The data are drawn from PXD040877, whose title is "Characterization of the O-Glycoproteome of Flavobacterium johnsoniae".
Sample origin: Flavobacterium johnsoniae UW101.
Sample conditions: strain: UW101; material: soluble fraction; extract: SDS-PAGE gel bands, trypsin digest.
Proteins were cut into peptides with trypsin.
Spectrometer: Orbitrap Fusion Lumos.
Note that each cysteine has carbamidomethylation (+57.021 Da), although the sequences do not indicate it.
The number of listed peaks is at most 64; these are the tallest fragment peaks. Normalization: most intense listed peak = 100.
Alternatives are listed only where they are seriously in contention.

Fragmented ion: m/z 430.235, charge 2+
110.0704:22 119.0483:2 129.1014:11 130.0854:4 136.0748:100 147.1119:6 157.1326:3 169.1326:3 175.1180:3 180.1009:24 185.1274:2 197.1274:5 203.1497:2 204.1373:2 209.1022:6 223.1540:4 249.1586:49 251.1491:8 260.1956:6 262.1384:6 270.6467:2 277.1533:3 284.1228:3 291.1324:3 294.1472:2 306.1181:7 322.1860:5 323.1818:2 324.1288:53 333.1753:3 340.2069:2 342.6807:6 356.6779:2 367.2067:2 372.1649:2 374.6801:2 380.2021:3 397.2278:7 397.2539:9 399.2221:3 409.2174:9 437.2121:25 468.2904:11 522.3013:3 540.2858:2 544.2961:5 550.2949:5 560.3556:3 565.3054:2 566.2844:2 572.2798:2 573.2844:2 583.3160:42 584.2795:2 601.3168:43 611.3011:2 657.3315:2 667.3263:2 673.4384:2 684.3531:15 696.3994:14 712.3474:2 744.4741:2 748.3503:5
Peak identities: 147.1119 -> y1 +K, 260.1956 -> y2 +I, 397.2539 -> y3 +H, 468.2904 -> y4 +A, 583.3160 -> y5 +D, 696.3994 -> y6 +I, 277.1533 -> b2 +YI, 129.1014 -> y1-H2O, 130.0854 -> y1-NH3, 565.3054 -> y5-H2O, 566.2844 -> y5-NH3, 249.1586 -> a2, 209.1022 -> AH internal, 223.1540 -> HI-CO internal, 251.1491 -> HI internal, 322.1860 -> AHI internal, 324.1288 -> DAH internal, 437.2121 -> IDAH internal, 110.0704 -> imm. H, 136.0748 -> imm. Y
Peptide: YIDAHIK
Confidence in the match: very strong, 99%
Monoisotopic mass: 858.4600 Da